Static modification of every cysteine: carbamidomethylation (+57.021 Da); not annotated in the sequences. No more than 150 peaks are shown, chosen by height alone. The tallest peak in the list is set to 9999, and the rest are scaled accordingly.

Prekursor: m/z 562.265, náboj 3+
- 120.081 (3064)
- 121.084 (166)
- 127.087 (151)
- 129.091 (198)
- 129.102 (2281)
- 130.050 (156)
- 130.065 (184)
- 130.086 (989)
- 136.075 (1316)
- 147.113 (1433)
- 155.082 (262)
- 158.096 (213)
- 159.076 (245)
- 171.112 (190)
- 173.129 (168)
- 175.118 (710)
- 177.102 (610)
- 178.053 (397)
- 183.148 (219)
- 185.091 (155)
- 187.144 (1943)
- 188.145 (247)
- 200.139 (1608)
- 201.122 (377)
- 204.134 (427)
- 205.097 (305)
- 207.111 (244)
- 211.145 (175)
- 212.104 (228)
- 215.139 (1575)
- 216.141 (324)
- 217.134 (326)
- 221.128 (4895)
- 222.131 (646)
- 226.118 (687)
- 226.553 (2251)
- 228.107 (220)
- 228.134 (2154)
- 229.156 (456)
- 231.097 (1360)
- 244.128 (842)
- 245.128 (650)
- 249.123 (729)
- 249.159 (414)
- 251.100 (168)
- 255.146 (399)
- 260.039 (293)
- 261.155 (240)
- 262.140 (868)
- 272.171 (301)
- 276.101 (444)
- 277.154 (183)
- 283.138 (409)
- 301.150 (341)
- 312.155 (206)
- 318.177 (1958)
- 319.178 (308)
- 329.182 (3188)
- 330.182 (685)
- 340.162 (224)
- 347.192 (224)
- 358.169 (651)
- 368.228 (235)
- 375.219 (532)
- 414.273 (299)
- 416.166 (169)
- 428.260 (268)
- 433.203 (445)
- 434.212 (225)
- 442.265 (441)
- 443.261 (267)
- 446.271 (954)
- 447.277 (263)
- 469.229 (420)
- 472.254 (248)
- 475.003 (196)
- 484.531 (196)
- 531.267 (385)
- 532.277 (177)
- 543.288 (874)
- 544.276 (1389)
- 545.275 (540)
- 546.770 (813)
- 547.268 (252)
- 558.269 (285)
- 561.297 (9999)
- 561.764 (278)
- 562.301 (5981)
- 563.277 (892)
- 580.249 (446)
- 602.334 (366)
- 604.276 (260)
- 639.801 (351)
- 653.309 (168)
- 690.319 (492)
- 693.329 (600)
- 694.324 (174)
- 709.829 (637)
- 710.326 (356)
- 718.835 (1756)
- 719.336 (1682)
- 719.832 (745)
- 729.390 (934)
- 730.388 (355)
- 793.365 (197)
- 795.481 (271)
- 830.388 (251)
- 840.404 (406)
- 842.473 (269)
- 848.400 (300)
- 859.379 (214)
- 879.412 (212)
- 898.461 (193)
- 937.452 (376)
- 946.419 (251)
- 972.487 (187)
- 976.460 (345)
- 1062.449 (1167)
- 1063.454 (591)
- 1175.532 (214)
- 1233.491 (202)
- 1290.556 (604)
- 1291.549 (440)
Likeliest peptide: TFGTADGRPEYDLDK (confident, 99%)
PTMs: none; Monoisotopic mass: 1683.7740 Da; Protein match: Peptide ABC transporter substrate-binding protein (CBS1_00730, A0ABX5QPV6); Protein positions: 351-365; Observed mass: 1683.773 Da; Residues whose order the peaks leave open: T1-F2, G7-R8, P9-E10, Y11-D12
Fragment annotation: 120.081 (Imm-F), 121.084 (Imm-F 13C), 129.102 (y1-18), 130.086 (y1-17), 136.075 (Imm-Y), 147.113 (y1), 221.128 (a2), 222.131 (a2 13C), 244.128 (y2-18), 249.123 (b2), 262.140 (y2), 375.219 (y3), 546.770 (y9^2+), 547.268 (y9^2+ 13C), 604.276 (y10^2+), 639.801 (y11^2+), 653.309 (y5), 690.319 (y12^2+), 709.829 (y13-18^2+), 710.326 (y13-18^2+ 13C), 718.835 (y13^2+), 719.336 (y13^2+ 13C), 719.832 (y13^2+ 13C2), 879.412 (y7)

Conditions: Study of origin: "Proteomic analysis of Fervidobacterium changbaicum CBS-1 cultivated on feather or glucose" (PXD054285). Material from Fervidobacterium changbaicum was analysed. The sample: strain: CBS-1; genome: CP026721. The proteins were cleaved with trypsin. Spectrometer: Orbitrap Exploris 480.